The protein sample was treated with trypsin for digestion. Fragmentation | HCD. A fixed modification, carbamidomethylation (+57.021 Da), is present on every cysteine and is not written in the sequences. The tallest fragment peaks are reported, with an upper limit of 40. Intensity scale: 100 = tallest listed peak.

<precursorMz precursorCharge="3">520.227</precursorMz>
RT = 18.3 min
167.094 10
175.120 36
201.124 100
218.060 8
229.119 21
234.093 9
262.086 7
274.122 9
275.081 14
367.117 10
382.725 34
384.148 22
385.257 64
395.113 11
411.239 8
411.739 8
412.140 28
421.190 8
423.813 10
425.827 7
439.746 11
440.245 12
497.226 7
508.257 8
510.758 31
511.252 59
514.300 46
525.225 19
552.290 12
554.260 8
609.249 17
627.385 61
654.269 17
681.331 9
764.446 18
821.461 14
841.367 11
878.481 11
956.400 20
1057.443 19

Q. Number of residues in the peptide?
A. 14 residues.

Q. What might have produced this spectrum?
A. {"DIICTN[+0.9840]CEGHGGPK": "99%"}

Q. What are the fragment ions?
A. y(6) 552.290 | y(7) +E 681.331 | y(8) +C 841.367 | y(8)^2 421.190 | y(9) +N[+0.9840] 956.400 | y(10) +T 1057.443 | y(11)^2 +C 609.249 | b(2) +DI 229.119 | a(2) 201.124

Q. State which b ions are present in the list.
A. b2.

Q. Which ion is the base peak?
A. Ion: a(2). m/z: 201.124. Corresponds to the first 2 residues (DI), charge 1+, minus CO.

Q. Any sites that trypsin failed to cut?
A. Missed sites: 0.

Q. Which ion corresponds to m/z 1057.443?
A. m/z 1057.443 is due to y(10), that is, the last 10 residues (TNCEGHGGPK), charge 1+.